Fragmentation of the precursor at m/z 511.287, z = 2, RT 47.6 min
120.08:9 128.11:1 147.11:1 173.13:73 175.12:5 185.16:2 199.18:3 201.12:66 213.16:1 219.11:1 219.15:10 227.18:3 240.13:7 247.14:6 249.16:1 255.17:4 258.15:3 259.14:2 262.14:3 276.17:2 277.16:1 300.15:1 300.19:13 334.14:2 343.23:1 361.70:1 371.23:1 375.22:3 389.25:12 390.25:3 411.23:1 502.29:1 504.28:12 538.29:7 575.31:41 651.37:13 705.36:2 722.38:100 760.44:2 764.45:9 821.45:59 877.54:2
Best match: SLVFADLTR [0.99]
Monoisotopic mass: 1020.5604 Da | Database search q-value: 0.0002 | Stretches of unproven order: S1-L2
Fragment annotation: 175.12: y(1) | 276.17: y(2) | 389.25: y(3) | 504.28: y(4) | 575.31: y(5) | 722.38: y(6) | 361.70: y(6)²⁺ | 821.45: y(7) | 411.23: y(7)²⁺ | 201.12: b(2) | 300.19: b(3) | 259.14: y(2)-NH3 | 705.36: y(6)-NH3 | 173.13: a(2) | 185.16: int(LV-CO) | 213.16: int(LV) | 219.11: int(FA) | 219.15: int(VF-CO) | 247.14: int(VF) | 334.14: int(FAD) | 120.08: imm(F)

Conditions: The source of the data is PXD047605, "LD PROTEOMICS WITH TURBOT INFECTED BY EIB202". In terms of species, the sample is from Scophthalmus maximus. Recorded for this sample: material: liver lipid droplets; time: 48 hours post-injection; treatment: PBS injection (control). Proteolysis: trypsin. Note that the data were acquired on Q Exactive HF with HCD fragmentation.